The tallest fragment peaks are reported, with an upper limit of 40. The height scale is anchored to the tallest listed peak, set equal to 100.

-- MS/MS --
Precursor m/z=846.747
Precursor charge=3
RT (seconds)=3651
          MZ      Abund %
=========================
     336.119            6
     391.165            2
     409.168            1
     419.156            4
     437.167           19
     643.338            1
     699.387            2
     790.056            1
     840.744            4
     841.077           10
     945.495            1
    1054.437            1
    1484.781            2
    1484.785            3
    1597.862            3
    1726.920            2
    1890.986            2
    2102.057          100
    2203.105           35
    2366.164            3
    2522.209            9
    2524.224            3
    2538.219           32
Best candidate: DGYTPDYEISLASNNPQAKAVER
Assignment confidence: high, 90%
Modified residues: none; Calculated monoisotopic mass: 2537.2034 Da; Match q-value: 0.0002; Order taken from the database: D1-G2, P5-D6, S10-R23
Peak labels:
y19	2102.057
y20	2203.105
prec	2538.219
b4	437.167
prec-18^3+i	841.077
b3	336.119
prec-18^3	840.744
b4-18	419.156
y15	1597.862
y21	2366.164
y14	1484.781
y16	1726.920
b9	1054.437
y17^2	945.495

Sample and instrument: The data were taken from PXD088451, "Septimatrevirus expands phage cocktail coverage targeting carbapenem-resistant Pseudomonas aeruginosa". Proteins were subjected to digestion with trypsin. Instrument = timsTOF HT.